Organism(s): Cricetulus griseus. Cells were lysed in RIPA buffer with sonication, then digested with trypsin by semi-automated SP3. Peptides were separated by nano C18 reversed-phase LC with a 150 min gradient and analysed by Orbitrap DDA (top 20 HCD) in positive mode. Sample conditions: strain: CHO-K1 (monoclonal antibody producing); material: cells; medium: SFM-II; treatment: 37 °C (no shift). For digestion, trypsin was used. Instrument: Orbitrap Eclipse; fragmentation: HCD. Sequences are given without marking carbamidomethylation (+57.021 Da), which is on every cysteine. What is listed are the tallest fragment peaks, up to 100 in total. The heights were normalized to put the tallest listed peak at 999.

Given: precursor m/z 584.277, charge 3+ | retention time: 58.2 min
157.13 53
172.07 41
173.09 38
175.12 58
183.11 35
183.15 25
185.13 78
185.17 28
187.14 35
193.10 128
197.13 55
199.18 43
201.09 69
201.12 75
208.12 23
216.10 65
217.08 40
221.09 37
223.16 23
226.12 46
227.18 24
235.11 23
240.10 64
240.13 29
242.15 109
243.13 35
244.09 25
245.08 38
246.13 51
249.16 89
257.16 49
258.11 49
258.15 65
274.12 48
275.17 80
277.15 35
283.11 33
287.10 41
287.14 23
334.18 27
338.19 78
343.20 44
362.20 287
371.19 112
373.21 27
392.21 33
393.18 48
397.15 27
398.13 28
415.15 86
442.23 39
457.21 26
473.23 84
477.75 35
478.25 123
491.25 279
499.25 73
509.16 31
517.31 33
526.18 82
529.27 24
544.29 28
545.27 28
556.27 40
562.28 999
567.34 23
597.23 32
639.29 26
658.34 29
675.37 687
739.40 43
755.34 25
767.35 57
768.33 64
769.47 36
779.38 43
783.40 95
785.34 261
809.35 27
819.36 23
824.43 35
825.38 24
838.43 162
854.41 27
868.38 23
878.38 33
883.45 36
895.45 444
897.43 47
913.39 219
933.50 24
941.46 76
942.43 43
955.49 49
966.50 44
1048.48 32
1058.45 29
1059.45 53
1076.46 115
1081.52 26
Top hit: AGLEQGNDAGYLAESQK 0.99
PTMs: none | Share of listed intensity explained: 69% | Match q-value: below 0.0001 | Protein: Trifunctional enzyme subunit alpha, mitochondrial (Hadha, G3GXQ3) | Position in protein: 310-326 | Organism: Cricetulus griseus | Neutral mass: 1749.809 Da | Order taken from the database: A1-L3, Q16-K17
Assignments: 562.28 -> y5, 675.37 -> y6, 895.45 -> y8, 362.20 -> y3, 491.25 -> y4, 785.34 -> b8, 913.39 -> b10, 838.43 -> y7, 193.10 -> GY-28 internal, 1076.46 -> b11, 371.19 -> b4, 242.15 -> b3, 249.16 -> YL-28 internal, 473.23 -> y4-18, 275.17 -> y2, 185.13 -> LA internal, 338.19 -> y6(2+), 499.25 -> b5, 201.09 -> AE internal, 216.10 -> SQ internal, 258.15 -> y2-17, 240.10 -> EQ-18 internal, 157.13 -> LA-28 internal, 246.13 -> y4(2+), 257.16 -> y2-18, 258.11 -> EQ internal, 966.50 -> y9, 343.20 -> a4, 287.10 -> GND internal, 172.07 -> GN internal, 217.08 -> ES internal, 556.27 -> b6, 173.09 -> y3-17(2+), 221.09 -> GY internal, 243.13 -> LE internal, 277.15 -> YL internal, 658.34 -> y6-17, 1058.45 -> b11-18, 334.18 -> GYL internal, 1081.52 -> y10, 244.09 -> DAG internal, 755.34 -> y14(2+)